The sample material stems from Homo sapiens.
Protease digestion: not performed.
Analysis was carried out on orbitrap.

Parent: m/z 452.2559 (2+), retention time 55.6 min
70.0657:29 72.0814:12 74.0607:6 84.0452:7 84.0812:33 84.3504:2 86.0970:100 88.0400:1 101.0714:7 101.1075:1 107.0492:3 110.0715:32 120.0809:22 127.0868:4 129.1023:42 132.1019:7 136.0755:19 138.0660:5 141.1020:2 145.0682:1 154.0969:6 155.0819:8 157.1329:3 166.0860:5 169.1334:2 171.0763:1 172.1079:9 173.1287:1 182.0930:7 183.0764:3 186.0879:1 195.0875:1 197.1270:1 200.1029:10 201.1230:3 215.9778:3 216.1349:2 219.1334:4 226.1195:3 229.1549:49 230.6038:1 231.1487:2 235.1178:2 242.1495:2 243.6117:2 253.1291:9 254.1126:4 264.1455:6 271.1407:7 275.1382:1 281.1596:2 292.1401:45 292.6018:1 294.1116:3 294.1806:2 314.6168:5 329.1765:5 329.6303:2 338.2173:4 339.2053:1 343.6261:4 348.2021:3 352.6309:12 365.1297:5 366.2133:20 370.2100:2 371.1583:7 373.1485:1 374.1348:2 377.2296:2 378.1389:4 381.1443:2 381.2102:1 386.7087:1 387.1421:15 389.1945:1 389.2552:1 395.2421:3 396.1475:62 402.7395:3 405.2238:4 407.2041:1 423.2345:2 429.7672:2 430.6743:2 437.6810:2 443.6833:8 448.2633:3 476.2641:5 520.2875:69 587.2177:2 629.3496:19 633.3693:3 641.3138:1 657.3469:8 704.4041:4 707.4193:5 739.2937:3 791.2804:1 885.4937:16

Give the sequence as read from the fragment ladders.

Since the precursor at m/z 452.2559 has charge 2+, its neutral mass is 902.497 Da.

y ions read from the C-terminal end; the starting point is water plus a proton (19.018):
y1 132.1019: +113.0841 = L/I
y2 229.1549: +97.0530 = P
y3 366.2133: +137.0584 = H
y4 423.2345: +57.0212 = G
y5 520.2875: +97.0530 = P
y6 633.3693: +113.0818 = L/I
y7 704.4041: +71.0348 = A
Last y ion to MH+: 199.10 = possibly A + Q

For the b series, read from the N-terminus and start from a proton (1.007):
b2 200.1029: +199.0956 = possibly A + Q
b3 271.1407: +71.0378 = A

Sequence with mass gaps: [gap 199.0956]ALPGHPL. Read L as L or I.

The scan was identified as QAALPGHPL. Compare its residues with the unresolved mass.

QA weighs 199.096, for the gap of 199.0956.
Calculated mass 902.497 Da; observed 902.497 Da.

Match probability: 99%
Assigned peaks: 70.0657 Imm-P | 84.0452 Imm-Q-NH3 | 86.0970 Imm-L/I | 101.0714 a1 | 110.0715 Imm-H | 127.0868 internal PG-CO | 132.1019 y1 | 155.0819 internal PG | 172.1079 a2 | 182.0930 b2-H2O | 183.0764 b2-NH3 | 195.0875 internal GH | 200.1029 b2 | 229.1549 y2 | 235.1178 internal HP | 253.1291 b3-H2O | 254.1126 b3-NH3 | 271.1407 b3 | 292.1401 internal PGH | 329.1765 b7-H2O^2 | 339.2053 internal ALPG | 348.2021 y3-H2O | 366.2133 y3 | 386.7087 b8^2 | 389.1945 internal PGHP | 405.2238 y4-H2O | 423.2345 y4 | 520.2875 y5 | 633.3693 y6 | 657.3469 b7-H2O | 704.4041 y7